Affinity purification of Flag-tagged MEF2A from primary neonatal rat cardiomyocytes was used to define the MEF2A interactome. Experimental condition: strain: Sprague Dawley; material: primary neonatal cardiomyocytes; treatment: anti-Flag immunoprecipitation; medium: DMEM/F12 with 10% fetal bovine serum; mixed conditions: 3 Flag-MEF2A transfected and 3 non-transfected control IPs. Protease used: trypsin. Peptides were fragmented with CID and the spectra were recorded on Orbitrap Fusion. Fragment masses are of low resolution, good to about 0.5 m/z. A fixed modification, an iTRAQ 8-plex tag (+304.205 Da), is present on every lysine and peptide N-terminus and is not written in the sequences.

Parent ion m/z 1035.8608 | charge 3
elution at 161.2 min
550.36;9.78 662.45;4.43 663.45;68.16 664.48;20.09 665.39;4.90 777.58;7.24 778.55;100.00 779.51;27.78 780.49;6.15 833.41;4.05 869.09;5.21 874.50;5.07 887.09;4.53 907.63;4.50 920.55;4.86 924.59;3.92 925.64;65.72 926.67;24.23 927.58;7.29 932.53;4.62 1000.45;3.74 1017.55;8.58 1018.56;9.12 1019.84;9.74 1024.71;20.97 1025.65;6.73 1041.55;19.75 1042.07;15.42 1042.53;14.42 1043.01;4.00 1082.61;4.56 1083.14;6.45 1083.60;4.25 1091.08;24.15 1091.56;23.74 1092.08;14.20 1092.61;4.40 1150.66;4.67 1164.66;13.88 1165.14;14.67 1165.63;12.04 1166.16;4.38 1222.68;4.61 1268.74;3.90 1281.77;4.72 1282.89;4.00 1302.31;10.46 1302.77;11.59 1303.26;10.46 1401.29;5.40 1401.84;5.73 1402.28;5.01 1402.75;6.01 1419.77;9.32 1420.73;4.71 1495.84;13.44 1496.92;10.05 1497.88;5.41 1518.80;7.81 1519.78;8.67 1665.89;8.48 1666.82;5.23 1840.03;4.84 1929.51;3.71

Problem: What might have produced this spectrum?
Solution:
1. NMIPFDQMTIDDLNEVFPETK [99%]

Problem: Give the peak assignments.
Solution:
778.55	y4
925.64	y5
1024.71	y6
550.36	b2
663.45	b3
1150.66	b7
1281.77	b8
1041.55	b15^2
1268.74	b19-18^2
1091.08	b16^2 or y16-18^2
1164.66	b17^2 or y17-18^2
1495.84	y10 or b10
779.51	y4 isotope
926.67	y5 isotope
1025.65	y6 isotope
1282.89	b8 isotope

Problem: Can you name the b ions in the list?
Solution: b2, b3, b7, b8 and b15.

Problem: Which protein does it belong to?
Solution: ATP synthase peripheral stalk subunit d, mitochondrial (Atp5pd, P31399), residues 124 to 144.

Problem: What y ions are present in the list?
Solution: y4, y5 and y6.

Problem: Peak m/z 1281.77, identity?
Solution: You are looking at b8 at m/z 1281.77, which corresponds to the first 8 residues (NMIPFDQM), charge 1+.